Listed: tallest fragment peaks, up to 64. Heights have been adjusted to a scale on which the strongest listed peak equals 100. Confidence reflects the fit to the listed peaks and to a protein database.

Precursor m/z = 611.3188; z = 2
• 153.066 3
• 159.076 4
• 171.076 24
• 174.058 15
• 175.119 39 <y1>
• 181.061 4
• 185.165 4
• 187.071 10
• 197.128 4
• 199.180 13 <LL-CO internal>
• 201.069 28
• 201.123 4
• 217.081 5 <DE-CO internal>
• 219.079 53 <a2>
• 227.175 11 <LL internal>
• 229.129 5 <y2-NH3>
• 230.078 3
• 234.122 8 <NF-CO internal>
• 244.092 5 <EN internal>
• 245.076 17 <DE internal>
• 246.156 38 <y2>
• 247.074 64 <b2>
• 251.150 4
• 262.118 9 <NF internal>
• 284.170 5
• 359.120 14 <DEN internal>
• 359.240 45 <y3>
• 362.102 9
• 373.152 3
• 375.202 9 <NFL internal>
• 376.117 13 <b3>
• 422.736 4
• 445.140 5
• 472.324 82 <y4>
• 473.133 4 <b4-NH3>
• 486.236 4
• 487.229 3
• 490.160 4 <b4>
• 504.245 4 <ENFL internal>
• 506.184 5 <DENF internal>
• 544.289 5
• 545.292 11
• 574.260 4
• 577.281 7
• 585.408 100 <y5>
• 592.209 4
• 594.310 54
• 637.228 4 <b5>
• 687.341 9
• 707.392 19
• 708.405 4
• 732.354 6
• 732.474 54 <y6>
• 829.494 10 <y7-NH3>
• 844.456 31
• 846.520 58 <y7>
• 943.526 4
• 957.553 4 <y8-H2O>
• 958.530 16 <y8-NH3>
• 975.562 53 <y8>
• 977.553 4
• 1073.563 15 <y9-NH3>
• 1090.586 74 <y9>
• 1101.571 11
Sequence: MDENFLLIAR
Confidence: 0.99
Modified residues: none; Monoisotopic mass: 1220.6223 Da; Neutral mass: 1220.623 Da; Order not shown by the fragments: none

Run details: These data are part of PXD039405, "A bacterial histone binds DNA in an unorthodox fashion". Sample conditions: organism: Bdellovibrio bacteriovorus; material: cells; extract: whole cell extract; method: Q Exactive, HCD, 120 min gradient. The digest was prepared with trypsin. How were the ions fragmented? By HCD.